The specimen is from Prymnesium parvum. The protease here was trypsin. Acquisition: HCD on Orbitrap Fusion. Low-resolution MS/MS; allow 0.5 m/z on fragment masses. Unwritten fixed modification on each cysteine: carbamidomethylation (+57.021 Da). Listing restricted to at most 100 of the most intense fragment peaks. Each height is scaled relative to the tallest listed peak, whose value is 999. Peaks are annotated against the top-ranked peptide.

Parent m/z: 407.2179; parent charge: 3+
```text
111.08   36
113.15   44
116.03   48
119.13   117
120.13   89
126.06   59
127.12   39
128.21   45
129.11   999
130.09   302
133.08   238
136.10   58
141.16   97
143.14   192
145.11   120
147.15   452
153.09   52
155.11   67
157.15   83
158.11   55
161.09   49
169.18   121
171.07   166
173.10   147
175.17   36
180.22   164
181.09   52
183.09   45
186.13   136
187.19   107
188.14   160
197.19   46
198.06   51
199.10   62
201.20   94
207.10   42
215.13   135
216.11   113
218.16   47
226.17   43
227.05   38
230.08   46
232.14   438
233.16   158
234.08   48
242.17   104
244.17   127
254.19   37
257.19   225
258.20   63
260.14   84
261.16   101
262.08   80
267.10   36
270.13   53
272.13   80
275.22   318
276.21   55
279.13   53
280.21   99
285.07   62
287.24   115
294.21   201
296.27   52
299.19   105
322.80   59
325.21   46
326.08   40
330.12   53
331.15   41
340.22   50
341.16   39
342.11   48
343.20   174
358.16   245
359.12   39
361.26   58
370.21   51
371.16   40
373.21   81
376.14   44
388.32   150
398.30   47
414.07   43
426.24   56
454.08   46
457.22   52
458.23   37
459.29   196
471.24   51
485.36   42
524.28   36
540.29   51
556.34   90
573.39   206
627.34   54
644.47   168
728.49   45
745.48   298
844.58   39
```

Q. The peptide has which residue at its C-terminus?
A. Lysine, i.e. K.

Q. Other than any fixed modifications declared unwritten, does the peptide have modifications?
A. No modification to report.

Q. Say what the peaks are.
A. y1 +K = 147.15 | y2 +K = 275.22 | y3 +I = 388.32 | y4 +A = 459.29 | y5 +N = 573.39 | y5^2 = 287.24 | y6 +A = 644.47 | y6^2 = 322.80 | y7 +T = 745.48 | y7^2 = 373.21 | y8 +V = 844.58 | b3 +NTC = 376.14 | y1-18 = 129.11 | y2-18 = 257.19 | y5-17 = 556.34 | b2-18 = 198.06 | b2-17 = 199.10 | b3-18 = 358.16 | b4-18 = 457.22 | a2 = 188.14

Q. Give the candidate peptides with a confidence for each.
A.
- NTCVTANAIKK (confidence 99%)

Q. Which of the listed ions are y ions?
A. y1, y2, y3, y4, y5, y6, y7 and y8.

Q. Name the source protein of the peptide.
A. 60S ribosomal protein L17 (AB1Y20_017522, A0AB34JNP1), residues 28 to 38.